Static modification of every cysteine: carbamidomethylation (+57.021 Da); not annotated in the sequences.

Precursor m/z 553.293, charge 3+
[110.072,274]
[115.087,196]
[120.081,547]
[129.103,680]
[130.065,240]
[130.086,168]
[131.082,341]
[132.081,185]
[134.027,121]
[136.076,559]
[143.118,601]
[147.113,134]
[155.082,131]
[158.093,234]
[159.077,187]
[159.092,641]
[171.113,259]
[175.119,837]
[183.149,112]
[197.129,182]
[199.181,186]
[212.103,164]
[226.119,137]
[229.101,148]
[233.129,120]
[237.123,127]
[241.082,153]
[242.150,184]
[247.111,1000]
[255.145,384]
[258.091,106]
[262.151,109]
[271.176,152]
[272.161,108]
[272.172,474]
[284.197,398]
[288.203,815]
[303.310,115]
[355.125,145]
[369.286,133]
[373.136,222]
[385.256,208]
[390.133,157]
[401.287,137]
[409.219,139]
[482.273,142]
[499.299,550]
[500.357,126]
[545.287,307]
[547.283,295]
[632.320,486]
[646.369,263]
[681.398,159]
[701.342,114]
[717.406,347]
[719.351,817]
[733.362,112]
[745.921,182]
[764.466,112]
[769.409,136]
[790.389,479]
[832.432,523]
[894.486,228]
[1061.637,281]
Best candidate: LGLIQEDVASSCIPR
Match probability: 0.99
Other contenders: -
Modifications: only the fixed ones
Formula: C70H120N20O24S
Monoisotopic mass: 1656.8505 Da
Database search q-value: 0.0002
Protein match: Serine/arginine repetitive matrix protein 2 (Srrm2, Q8BTI8)
Protein positions: 1133-1147
Precursor neutral mass: 1656.857 Da
Marked peaks:
[110.072,274] (?)
[115.087,196] (?)
[120.081,547] (?)
[129.103,680] (?)
[130.065,240] (?)
[130.086,168] (?)
[131.082,341] (?)
[132.081,185] (?)
[134.027,121] (?)
[136.076,559] (?)
[143.118,601] (a2)
[147.113,134] (?)
[155.082,131] (?)
[158.093,234] (y1-NH3)
[159.077,187] (?)
[159.092,641] (?)
[171.113,259] (b2)
[175.119,837] (y1)
[183.149,112] (?)
[197.129,182] (?)
[199.181,186] (?)
[212.103,164] (?)
[226.119,137] (?)
[229.101,148] (?)
[233.129,120] (?)
[237.123,127] (?)
[241.082,153] (?)
[242.150,184] (?)
[247.111,1000] (?)
[255.145,384] (y2-NH3)
[258.091,106] (?)
[262.151,109] (?)
[271.176,152] (?)
[272.161,108] (?)
[272.172,474] (y2)
[284.197,398] (b3)
[288.203,815] (?)
[303.310,115] (?)
[355.125,145] (int(QED-H2O))
[369.286,133] (?)
[373.136,222] (int(QED))
[385.256,208] (y3)
[390.133,157] (?)
[401.287,137] (?)
[409.219,139] (?)
[482.273,142] (?)
[499.299,550] (?)
[500.357,126] (?)
[545.287,307] (y4)
[547.283,295] (p-H2O^3)
[632.320,486] (y5)
[646.369,263] (?)
[681.398,159] (?)
[701.342,114] (y6-H2O)
[717.406,347] (?)
[719.351,817] (y6)
[733.362,112] (?)
[745.921,182] (?)
[764.466,112] (?)
[769.409,136] (b7)
[790.389,479] (y7)
[832.432,523] (?)
[894.486,228] (?)
[1061.637,281] (?)

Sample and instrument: Sampled organism(s): Mus musculus. Recorded for this sample: strain: C57BL/6J; material: isolated lung alveolar type 2 cells; genotype: Sftpc I73T knock-in (I73T/CreERT). The protein sample was treated with trypsin for digestion. Instrument: Q Exactive HF (fragmentation by HCD).